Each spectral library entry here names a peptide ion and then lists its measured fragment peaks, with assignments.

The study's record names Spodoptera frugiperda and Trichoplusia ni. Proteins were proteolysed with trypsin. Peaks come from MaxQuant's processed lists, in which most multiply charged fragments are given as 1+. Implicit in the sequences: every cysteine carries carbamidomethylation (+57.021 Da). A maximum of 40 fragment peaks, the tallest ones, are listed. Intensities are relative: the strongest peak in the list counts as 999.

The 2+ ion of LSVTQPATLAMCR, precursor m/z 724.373
128.463  14
133.331  14
136.076  17
149.045  17
164.113  15
172.989  14
175.119  28 "y1"
187.107  33 "SV internal"
201.123  42 "b2"
210.436  20
230.114  25 "TQ internal"
242.148  18
270.145  25 "PAT internal"
282.182  61 "b3-H2O"
283.156  19
299.062  26
340.292  19
344.148  71
359.029  39
373.208  32
383.230  78 "b4-H2O"
401.244  21 "b4"
454.341  20
457.228  21
511.966  21
537.228  78 "y4"
751.361  22 "y6"
871.416  31
892.429  84
919.449  999 "y8"
969.485  39
970.476  28
991.502  88
1047.501  38 "y9"
1115.551  24
1148.552  141 "y10"
Confidence in the match: 99%